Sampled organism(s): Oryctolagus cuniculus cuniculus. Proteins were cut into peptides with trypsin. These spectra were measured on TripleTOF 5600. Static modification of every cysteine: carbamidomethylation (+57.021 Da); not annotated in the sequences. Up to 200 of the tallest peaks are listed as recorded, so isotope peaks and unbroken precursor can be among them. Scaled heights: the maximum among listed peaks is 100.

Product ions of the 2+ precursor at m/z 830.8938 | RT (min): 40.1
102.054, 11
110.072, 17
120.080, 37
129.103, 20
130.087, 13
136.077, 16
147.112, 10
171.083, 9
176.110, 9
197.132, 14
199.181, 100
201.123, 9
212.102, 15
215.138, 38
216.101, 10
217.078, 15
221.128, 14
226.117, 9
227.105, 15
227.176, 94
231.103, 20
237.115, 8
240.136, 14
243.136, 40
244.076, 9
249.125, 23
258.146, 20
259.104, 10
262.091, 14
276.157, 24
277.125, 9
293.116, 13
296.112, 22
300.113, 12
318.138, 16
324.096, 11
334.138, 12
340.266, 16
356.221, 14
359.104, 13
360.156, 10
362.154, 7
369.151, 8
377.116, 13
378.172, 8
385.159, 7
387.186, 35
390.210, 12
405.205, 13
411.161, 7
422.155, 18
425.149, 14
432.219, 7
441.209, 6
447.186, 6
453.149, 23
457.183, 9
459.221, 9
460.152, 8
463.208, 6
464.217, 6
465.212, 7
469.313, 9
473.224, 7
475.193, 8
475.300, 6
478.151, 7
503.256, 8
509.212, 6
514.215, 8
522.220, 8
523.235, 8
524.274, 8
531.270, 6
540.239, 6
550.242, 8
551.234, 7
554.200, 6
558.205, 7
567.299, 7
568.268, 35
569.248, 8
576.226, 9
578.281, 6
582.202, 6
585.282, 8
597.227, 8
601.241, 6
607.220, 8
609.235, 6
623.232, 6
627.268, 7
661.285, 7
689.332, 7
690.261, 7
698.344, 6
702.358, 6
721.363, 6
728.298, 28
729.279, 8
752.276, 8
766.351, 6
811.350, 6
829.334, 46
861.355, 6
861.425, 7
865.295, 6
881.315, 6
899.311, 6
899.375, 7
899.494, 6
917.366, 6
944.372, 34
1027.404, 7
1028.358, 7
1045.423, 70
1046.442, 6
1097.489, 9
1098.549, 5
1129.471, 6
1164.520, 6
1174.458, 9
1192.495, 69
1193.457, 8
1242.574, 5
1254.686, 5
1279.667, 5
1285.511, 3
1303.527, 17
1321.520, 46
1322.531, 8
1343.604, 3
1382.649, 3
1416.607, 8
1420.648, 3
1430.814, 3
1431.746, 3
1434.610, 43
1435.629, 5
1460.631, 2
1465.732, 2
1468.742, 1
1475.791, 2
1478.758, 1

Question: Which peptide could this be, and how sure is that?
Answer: LLLEFTDTCYEEK
Est. probability: 99%

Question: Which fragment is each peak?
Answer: imm. F 120.08 | y1-H2O 129.10 | y1-NH3 130.09 | imm. Y 136.08 | y1 147.11 | a2 199.18 | internal LE-CO 215.14 | internal FT-CO 221.13 | b2 227.18 | internal LE 243.14 | internal FT 249.13 | y2-H2O 258.15 | y2 276.16 | internal YE 293.12 | b3 340.27 | internal LLE 356.22 | internal DTC-H2O 359.10 | internal DTC 377.12 | y3-H2O 387.19 | y3 405.21 | internal TCY 425.15 | internal CYE 453.15 | b4 469.31 | y8-H2O²⁺ 514.22 | y4-H2O 550.24 | y4-NH3 551.23 | y4 568.27 | y5 728.30 | y6-H2O 811.35 | y7 944.37 | y8-H2O 1027.40 | y8 1045.42 | y9-H2O 1174.46 | y9 1192.50 | y10-H2O 1303.53 | y10 1321.52 | y10+i 1322.53 | y11-H2O 1416.61 | y11 1434.61

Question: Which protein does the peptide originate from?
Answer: Glutathione S-transferase (GSTM3, G1SXQ0), residues 77 to 89.